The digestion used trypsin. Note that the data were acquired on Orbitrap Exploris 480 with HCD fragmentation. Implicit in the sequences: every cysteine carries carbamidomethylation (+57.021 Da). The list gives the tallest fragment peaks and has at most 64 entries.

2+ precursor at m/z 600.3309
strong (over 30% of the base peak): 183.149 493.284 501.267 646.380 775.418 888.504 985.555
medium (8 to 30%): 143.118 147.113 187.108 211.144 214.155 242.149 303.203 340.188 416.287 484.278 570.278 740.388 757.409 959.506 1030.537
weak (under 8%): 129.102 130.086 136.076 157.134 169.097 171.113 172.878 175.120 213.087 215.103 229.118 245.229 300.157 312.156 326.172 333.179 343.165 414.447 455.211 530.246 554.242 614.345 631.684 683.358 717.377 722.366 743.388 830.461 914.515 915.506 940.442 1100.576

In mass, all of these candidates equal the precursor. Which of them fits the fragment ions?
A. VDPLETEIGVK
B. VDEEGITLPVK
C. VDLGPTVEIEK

VDPLETEIGVK (A).

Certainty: high
Peak assignments:
mz,ion
775.418,y7
493.284,y9(2+)
888.504,y8
985.555,y9
646.380,y6
183.149,int PL-CO
143.118,int IG-CO
211.144,int PL
757.409,y7-H2O
303.203,y3
570.278,int PLETE
416.287,y4
187.108,a2
484.278,y9-H2O(2+)
340.188,int PLE
147.113,y1
129.102,y1-H2O
215.103,b2
213.087,int DP
312.156,b3
326.172,int DPL
455.211,int DPLE
1100.576,y10
130.086,y1-NH3
171.113,int IG
683.358,int PLETEI
300.157,int EIG